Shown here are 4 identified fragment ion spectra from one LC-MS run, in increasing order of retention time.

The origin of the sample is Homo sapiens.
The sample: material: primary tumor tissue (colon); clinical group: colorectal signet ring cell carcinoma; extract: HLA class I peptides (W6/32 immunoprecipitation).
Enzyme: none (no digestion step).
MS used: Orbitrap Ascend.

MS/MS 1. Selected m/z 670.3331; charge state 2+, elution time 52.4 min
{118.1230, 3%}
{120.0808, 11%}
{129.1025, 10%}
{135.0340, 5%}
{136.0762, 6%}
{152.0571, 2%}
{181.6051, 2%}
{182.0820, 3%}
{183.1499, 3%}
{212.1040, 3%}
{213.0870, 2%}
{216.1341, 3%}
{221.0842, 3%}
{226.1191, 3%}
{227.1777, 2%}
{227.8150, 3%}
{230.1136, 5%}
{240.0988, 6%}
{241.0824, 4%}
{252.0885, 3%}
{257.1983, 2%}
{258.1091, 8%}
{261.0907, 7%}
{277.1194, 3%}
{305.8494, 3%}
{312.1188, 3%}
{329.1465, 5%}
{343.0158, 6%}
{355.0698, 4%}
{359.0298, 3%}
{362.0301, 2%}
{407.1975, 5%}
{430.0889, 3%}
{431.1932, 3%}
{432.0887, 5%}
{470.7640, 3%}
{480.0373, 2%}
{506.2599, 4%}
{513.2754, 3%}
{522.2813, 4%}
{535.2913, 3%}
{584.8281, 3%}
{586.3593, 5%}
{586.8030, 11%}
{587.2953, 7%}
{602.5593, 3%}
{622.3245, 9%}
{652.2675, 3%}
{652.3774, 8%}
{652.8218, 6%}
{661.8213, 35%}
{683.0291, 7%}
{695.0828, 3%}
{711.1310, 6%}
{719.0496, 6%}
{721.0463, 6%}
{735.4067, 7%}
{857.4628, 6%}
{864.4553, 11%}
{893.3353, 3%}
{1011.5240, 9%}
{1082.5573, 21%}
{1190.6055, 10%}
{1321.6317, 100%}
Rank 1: QEAFEISKKEM
Match probability: 99%
Formula: C58H94N14O20S | Mass error: +2.0 ppm
Matched peaks:
* 407.1975 = y3
* 535.2913 = y4
* 622.3245 = y5
* 735.4067 = y6
* 864.4553 = y7
* 1011.5240 = y8
* 506.2599 = y8²⁺
* 1082.5573 = y9
* 258.1091 = b2
* 329.1465 = b3
* 1190.6055 = b10
* 261.0907 = y2-H2O
* 240.0988 = b2-H2O
* 241.0824 = b2-NH3
* 312.1188 = b3-NH3
* 522.2813 = b9-H2O²⁺
* 586.8030 = b10-H2O²⁺
* 587.2953 = b10-NH3²⁺
* 230.1136 = a2
* 661.8213 = p-NH3²⁺
* 216.1341 = internal-SK
* 257.1983 = internal-KK
* 277.1194 = internal-FE
* 120.0808 = Imm-F

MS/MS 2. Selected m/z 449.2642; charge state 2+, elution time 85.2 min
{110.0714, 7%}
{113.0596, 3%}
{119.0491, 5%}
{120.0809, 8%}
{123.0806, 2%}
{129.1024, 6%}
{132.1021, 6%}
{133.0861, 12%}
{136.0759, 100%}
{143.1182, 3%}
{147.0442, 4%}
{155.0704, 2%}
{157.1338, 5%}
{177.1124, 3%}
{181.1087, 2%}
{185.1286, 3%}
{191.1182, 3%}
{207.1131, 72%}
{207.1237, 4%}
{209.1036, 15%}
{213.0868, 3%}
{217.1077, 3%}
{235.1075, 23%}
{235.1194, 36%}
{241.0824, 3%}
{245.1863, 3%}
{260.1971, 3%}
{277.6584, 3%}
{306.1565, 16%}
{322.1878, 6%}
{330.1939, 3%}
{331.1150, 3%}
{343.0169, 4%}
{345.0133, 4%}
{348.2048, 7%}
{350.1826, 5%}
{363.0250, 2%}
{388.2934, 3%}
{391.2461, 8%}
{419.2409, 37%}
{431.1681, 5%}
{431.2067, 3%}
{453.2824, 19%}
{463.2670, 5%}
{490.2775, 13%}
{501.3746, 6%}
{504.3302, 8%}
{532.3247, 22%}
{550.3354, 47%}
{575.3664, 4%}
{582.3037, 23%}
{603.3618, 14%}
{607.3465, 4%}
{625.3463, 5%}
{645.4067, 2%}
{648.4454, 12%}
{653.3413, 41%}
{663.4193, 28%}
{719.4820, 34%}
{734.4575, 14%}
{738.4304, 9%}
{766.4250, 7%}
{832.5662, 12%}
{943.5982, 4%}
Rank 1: YALPHAIL
Match probability: 99%
Formula: C44H68N10O10 | Mass error: +2.1 ppm
Matched peaks:
* 132.1021 = y1
* 245.1863 = y2
* 453.2824 = y4
* 550.3354 = y5
* 663.4193 = y6
* 734.4575 = y7
* 235.1075 = b2
* 582.3037 = b5
* 653.3413 = b6
* 766.4250 = b7
* 207.1131 = a2
* 625.3463 = a6
* 738.4304 = a7
* 157.1338 = internal-AL-CO
* 181.1087 = internal-HA-CO
* 185.1286 = internal-AL
* 207.1237 = internal-PH-CO
* 209.1036 = internal-HA
* 235.1194 = internal-PH
* 306.1565 = internal-PHA
* 322.1878 = internal-HAI
* 348.2048 = internal-LPH
* 419.2409 = internal-ALPH
* 110.0714 = Imm-H
* 136.0759 = Imm-Y

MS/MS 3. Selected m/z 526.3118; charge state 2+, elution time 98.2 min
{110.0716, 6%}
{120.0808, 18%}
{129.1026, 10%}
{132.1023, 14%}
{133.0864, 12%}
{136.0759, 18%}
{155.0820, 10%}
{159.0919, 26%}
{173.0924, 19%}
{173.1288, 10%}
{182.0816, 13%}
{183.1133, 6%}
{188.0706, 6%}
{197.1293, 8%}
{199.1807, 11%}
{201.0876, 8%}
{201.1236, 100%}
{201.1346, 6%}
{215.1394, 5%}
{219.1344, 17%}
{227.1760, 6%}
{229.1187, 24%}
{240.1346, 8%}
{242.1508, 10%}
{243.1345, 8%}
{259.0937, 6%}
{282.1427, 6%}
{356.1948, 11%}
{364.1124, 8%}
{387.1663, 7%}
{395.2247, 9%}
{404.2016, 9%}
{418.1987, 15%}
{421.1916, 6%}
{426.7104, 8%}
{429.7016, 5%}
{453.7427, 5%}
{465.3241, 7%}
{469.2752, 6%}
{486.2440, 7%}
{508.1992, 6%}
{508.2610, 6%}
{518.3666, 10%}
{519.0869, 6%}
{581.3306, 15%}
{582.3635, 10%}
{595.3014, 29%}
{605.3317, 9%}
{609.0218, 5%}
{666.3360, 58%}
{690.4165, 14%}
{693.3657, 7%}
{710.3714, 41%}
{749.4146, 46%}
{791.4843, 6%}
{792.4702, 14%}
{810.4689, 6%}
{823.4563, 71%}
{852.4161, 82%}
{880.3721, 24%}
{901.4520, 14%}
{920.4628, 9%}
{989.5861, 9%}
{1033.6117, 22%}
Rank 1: QLDIIIHSL
Match probability: 90%
Formula: C48H82N12O14 | Mass error: +1.6 ppm
Matched peaks:
* 132.1023 = y1
* 219.1344 = y2
* 356.1948 = y3
* 469.2752 = y4
* 582.3635 = y5
* 810.4689 = y7
* 242.1508 = b2
* 201.1236 = y2-H2O
* 792.4702 = y7-H2O
* 110.0716 = Imm-H

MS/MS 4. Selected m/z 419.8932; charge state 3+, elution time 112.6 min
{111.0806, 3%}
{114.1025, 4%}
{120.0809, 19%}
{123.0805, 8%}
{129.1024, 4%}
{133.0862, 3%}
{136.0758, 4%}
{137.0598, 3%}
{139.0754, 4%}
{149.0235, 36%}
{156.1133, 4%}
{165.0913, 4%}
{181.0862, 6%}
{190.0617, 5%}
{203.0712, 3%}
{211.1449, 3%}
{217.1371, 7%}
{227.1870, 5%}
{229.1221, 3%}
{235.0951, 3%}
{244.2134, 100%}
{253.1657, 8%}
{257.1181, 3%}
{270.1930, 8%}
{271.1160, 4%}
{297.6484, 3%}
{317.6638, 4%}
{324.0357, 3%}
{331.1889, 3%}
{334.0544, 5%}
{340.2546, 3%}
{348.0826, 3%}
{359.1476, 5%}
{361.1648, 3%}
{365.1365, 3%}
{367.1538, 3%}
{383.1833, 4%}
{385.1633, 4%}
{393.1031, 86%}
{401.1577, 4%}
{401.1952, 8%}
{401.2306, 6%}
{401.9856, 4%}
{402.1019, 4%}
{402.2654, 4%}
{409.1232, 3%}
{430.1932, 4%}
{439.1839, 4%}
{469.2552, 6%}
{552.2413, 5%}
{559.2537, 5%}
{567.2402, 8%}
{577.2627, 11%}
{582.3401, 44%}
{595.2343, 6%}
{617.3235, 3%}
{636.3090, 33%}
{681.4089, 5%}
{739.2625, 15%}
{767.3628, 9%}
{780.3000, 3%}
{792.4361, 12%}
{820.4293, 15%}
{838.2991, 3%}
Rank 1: KEGDFVLRFF
Match probability: 90%
Formula: C61H88N14O15 | Mass error: +1.9 ppm
Matched peaks:
* 469.2552 = y3
* 582.3401 = y4
* 681.4089 = y5
* 430.1932 = b4
* 577.2627 = b5
* 559.2537 = b5-H2O
* 120.0809 = Imm-F